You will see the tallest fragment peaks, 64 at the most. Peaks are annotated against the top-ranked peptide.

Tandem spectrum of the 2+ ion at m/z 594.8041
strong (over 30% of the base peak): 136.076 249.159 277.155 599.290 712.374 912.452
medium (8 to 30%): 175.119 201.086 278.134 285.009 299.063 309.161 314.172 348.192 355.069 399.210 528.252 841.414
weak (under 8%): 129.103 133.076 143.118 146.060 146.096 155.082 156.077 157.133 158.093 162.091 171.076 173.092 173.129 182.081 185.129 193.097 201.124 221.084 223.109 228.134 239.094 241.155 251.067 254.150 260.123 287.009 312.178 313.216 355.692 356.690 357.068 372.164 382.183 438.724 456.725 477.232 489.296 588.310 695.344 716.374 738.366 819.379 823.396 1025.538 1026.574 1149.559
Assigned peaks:
175.119: y1
312.178: y2
399.210: y3
528.252: y4
599.290: y5
712.374: y6
356.690: y6++
841.414: y7
912.452: y8
456.725: y8++
1025.538: y9
277.155: b2
348.192: b3
477.232: b4
158.093: y1-NH3
382.183: y3-NH3
695.344: y6-NH3
249.159: a2
157.133: internal-LA-CO
173.092: internal-AE-CO
185.129: internal-LA
201.086: internal-AE
314.172: internal-LAE
136.076: Imm-Y
Call: YLAEIAESHR [confident, 99%]
Mods: none; Chemical formula: C52H81N15O17; Calculated monoisotopic mass: 1187.5935 Da; Error: +0.1 ppm; Share of listed intensity explained: 72%; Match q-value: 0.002; Protein: Fused isobutyryl-CoA mutase (icmF, A0A918UQH5); Residues: 424-433; Species: Echinicola pacifica; Residues the ladder does not order: none

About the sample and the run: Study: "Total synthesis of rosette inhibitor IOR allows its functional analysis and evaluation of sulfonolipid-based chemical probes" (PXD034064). Proteins were proteolysed with trypsin.